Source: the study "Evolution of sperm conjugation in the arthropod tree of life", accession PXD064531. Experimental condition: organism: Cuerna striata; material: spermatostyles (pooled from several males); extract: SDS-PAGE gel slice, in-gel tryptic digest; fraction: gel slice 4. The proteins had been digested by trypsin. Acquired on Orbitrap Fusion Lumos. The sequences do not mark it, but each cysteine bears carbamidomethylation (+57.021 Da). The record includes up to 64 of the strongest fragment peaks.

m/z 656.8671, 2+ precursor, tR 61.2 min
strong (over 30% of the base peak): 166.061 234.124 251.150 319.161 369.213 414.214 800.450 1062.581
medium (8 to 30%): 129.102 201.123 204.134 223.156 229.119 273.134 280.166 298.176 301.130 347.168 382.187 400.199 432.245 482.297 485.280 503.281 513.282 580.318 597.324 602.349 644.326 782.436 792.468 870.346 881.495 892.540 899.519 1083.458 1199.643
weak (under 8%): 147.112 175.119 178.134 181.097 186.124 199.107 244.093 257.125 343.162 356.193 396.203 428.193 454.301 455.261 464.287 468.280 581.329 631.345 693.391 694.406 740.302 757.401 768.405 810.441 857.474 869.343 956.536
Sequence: IHYVPTVAIN[Deamidated]GK
Certainty: almost certain
PTMs: deamidation on N10 | Chemical formula: C61H97N15O17 | Monoisotopic mass: 1311.7187 Da | Precursor error: +0.7 ppm | Bond coverage: 10 of 11 | Measured neutral mass: 1311.720 Da
Labelled peaks:
y1-H2O+	129.102
y1+	147.112
PT-H2O internal	181.097
y2-H2O+	186.124
PT internal	199.107
TV internal	201.123
y2+	204.134
a2+	223.156
IN[Deamidated] internal	229.119
b2+	251.150
HY-CO internal	273.134
VPT-H2O internal	280.166
VPT internal	298.176
HY internal	301.130
y3+	319.161
b6++	356.193
PTVA internal	369.213
b3-H2O+	396.203
HYV internal	400.199
b3+	414.214
y4+	432.245
PTVAI internal	482.297
y5+	503.281
b4+	513.282
PTVAIN[Deamidated] internal	597.324
y6+	602.349
y8-H2O+	782.436
y8+	800.450
b8+	881.495
y9+	899.519
y10+	1062.581
y11+	1199.643